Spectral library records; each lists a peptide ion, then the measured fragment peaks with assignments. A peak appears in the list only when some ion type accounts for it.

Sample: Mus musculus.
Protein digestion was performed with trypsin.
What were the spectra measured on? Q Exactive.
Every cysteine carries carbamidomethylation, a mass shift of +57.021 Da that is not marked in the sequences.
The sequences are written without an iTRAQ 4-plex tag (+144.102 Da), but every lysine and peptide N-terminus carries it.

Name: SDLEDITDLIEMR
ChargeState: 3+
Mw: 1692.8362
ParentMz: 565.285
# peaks
102.055 ... 5 = imm(E), 145.108 ... 18 = cleaved tag, 175.119 ... 28 = y1, 217.080 ... 10 = int TD, 306.159 ... 23 = y2
347.170 ... 19 = b2, 435.202 ... 14 = y3, 460.255 ... 17 = b3, 548.285 ... 21 = y4, 661.370 ... 24 = y5
704.322 ... 100 = b5, 776.398 ... 20 = y6, 817.407 ... 8 = b6, 877.443 ... 20 = y7
Reliability: 0.99

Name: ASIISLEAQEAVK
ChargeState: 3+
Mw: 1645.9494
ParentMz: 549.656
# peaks
101.071 ... 6 = imm(Q), 102.055 ... 16 = imm(E), 145.108 ... 17 = cleaved tag, 173.092 ... 4 = int EA-CO, 173.128 ... 7 = int SI-CO
183.076 ... 9 = int EA-H2O, 200.103 ... 14 = int AQ, 201.087 ... 4 = int EA, 201.123 ... 6 = int SI, 215.139 ... 9 = int LE-CO
216.146 ... 4 = b1, 240.098 ... 4 = int QE-H2O, 243.134 ... 8 = int LE, 258.108 ... 8 = int QE, 291.215 ... 100 = y1
303.178 ... 18 = b2, 311.135 ... 6 = int EAQ-H2O, 329.145 ... 8 = int EAQ, 330.166 ... 4 = int SLE, 350.709 ... 9 = y5-H2O^2
388.267 ... 20 = a3, 390.283 ... 51 = y2, 398.252 ... 8 = b3-H2O, 416.263 ... 61 = b3, 461.320 ... 53 = y3
501.352 ... 5 = a4, 529.347 ... 44 = b4, 572.353 ... 17 = y4-H2O, 588.388 ... 9 = a5, 590.363 ... 37 = y4
598.368 ... 80 = b5-H2O, 616.379 ... 53 = b5, 701.393 ... 18 = y5-NH3, 711.453 ... 30 = b6-H2O, 718.424 ... 9 = y5
729.465 ... 11 = b6, 789.459 ... 9 = y6, 858.505 ... 22 = b7, 929.542 ... 5 = b8
Reliability: 0.99

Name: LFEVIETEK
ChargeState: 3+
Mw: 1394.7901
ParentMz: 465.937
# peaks
102.055 ... 17 = imm(E), 120.081 ... 36 = imm(F), 145.109 ... 33 = cleaved tag, 230.198 ... 11 = a1, 258.193 ... 30 = b1
291.215 ... 71 = y1, 402.247 ... 29 = y2-H2O, 405.263 ... 10 = b2, 420.257 ... 30 = y2, 506.312 ... 11 = a3
521.305 ... 33 = y3, 534.305 ... 100 = b3, 605.377 ... 10 = a4, 632.337 ... 19 = y4-H2O, 633.375 ... 46 = b4
650.350 ... 19 = y4
Reliability: 0.99